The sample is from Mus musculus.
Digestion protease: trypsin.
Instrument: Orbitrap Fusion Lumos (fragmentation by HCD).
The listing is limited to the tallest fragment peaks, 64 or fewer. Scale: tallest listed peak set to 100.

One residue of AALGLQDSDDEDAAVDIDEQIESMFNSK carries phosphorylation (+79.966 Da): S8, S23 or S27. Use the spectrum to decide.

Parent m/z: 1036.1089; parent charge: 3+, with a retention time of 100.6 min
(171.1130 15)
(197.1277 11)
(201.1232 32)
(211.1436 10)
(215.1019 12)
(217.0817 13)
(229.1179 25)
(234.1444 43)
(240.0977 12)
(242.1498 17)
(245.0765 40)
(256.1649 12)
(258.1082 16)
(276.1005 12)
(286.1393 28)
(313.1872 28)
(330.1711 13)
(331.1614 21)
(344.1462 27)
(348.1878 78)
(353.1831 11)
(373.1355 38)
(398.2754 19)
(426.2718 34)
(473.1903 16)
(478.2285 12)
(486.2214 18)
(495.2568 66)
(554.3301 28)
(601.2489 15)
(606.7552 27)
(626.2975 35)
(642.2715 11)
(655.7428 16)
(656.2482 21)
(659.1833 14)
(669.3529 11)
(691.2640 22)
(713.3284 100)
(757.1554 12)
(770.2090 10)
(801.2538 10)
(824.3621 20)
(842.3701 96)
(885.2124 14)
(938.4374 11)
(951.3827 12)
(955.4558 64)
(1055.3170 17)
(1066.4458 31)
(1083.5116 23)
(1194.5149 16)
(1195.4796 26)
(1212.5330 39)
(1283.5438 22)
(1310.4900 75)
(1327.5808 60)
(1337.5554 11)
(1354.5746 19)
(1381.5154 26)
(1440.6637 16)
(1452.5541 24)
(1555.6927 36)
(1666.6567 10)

It is on S8, making the peptide AALGLQDS(ph)DDEDAAVDIDEQIESMFNSK. Take y6 at 713.3284, y7 at 842.3701 and b12 at 1310.4900: this evidence fits S8 and not S23. The fragment evidence, y3 at 348.1878, y6 at 713.3284 and y7 at 842.3701, agrees with S8 but not with S27.

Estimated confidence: 99%
What each peak is: {"y6": 713.3284, "y7": 842.3701, "y3": 348.1878, "b12": 1310.4900, "y4": 495.2568, "y8": 955.4558, "y11": 1327.5808, "y2": 234.1444, "internal-DE": 245.0765, "internal-DEQ": 373.1355, "y13": 1555.6927, "y5": 626.2975, "b5": 426.2718, "internal-DI-CO": 201.1232, "b4": 313.1872, "b6": 554.3301, "internal-AVD": 286.1393, "internal-DID": 344.1462, "b13": 1381.5154, "internal-DI": 229.1179, "b14": 1452.5541, "y9": 1083.5116, "b13-H3PO4": 1283.5438, "y3-NH3": 331.1614, "y7-H2O": 824.3621, "a5": 398.2754, "b14-H3PO4": 1354.5746, "internal-IDEQ": 486.2214, "internal-LQ": 242.1498, "internal-EQ": 258.1082, "y12": 1440.6637, "internal-DIDE": 473.1903, "internal-LG": 171.1130, "internal-ES": 217.0817, "b9": 951.3827, "internal-EQ-H2O": 240.0977, "y8 2+": 478.2285, "b3": 256.1649, "internal-VD": 215.1019, "y8-NH3": 938.4374, "b7": 669.3529, "b16": 1666.6567}